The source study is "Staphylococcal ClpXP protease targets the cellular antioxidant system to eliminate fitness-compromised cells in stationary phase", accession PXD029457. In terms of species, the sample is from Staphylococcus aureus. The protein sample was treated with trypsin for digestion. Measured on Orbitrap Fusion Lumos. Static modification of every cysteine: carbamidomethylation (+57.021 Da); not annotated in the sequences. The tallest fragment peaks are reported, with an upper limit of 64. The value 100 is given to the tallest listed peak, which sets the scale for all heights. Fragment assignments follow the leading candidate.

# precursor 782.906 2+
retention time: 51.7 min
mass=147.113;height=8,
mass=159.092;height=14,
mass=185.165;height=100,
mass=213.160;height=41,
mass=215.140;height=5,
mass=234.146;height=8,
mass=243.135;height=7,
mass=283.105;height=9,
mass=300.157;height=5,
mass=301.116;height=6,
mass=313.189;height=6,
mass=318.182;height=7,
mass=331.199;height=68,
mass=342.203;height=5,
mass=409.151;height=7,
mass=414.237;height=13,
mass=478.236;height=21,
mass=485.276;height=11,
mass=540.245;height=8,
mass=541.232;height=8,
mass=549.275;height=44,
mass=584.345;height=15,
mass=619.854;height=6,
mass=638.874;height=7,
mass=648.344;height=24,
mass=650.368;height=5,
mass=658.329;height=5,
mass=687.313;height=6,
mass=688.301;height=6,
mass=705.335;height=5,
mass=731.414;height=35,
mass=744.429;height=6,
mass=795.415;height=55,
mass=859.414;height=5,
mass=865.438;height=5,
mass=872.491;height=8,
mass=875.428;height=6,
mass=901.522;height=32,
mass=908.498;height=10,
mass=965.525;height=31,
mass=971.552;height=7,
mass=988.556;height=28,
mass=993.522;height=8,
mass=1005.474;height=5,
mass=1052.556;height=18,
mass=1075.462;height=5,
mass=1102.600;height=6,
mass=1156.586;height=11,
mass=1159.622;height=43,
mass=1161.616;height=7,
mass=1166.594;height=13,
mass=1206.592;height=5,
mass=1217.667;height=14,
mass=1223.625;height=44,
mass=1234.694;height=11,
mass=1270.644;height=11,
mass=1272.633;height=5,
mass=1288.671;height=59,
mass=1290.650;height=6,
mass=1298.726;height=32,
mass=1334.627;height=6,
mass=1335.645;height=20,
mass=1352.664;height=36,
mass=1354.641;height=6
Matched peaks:
mz,ion
185.165,a2
331.199,y3
1288.671,y13-CH4SO
795.415,y7
1223.625,y12
549.275,y5
1159.622,y12-CH4SO
213.160,b2
1352.664,y13
731.414,y7-CH4SO
901.522,y9-CH4SO
965.525,y9
988.556,y10-CH4SO
648.344,y6
478.236,y4
1335.645,y13-NH3
1052.556,y10
584.345,y6-CH4SO
1166.594,y11
414.237,y4-CH4SO
485.276,y5-CH4SO
908.498,y8
283.105,internal EGN-H2O
147.113,y1
234.146,y2
243.135,internal IE
318.182,internal GLF
301.116,internal EGN
1334.627,y13-H2O
1102.600,y11-CH4SO
313.189,y3-H2O
215.140,internal IE-CO
342.203,b3
1206.592,y12-NH3
300.157,internal IEG
Possible sequences:
1. VIEGNSGLFVAM(ox)PSK | near certain, 99%
Molecular formula: C69H113N17O22S
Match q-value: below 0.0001
From protein: Putative septation protein SpoVG (spoVG, Q99WA5)
Protein positions: 36-50
Observed mass: 1563.797 Da
Residues the ladder does not order: V1-I2